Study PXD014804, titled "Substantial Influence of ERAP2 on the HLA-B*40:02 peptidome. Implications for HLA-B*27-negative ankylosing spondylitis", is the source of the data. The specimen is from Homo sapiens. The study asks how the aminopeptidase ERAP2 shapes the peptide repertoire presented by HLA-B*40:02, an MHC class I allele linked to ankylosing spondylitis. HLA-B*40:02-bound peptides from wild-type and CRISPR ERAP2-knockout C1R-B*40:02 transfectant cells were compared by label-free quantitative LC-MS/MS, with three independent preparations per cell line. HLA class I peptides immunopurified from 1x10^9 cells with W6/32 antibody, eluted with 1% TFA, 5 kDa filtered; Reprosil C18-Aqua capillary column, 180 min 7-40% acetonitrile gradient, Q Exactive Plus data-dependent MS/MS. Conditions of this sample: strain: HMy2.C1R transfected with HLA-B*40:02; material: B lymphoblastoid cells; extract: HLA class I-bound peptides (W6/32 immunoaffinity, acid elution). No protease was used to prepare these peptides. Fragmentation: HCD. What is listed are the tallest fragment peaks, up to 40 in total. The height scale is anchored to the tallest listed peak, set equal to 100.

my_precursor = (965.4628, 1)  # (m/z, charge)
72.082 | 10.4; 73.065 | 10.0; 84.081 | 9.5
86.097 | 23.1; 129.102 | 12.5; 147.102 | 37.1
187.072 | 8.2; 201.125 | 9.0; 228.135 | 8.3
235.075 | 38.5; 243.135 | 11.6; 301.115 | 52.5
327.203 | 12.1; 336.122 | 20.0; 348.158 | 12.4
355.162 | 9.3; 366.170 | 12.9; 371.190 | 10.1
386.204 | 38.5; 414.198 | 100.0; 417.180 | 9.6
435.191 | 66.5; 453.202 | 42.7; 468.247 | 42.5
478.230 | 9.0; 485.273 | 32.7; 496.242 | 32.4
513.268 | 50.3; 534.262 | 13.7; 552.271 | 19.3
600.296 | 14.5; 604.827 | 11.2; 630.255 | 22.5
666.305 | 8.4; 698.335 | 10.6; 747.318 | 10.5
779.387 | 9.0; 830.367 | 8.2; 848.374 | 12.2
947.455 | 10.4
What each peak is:
ion	m/z
y3 +M(+15.99)TV	366.170
y4 +S	453.202
y5 +V	552.271
b2 +GE	187.072
b3 +N	301.115
b4 +L	414.198
b5 +V	513.268
b6 +S	600.296
y2-H2O	201.125
y3-H2O	348.158
y4-H2O	435.191
y5-H2O	534.262
b5-NH3	496.242
b8-H2O	830.367
a4	386.204
a5	485.273
precursor-H2O	947.455
internal NL	228.135
internal SM(+15.99)	235.075
internal NLV	327.203
internal SM(+15.99)T	336.122
imm. V	72.082
imm. L/I	86.097
Ranked matches:
- GENLVSM(+15.99)TV (very high)
PTMs: oxidation on M7 | Theoretical neutral mass: 964.4535 Da | Mass error: +2.0 ppm | Cleavages seen: 5 of 8 | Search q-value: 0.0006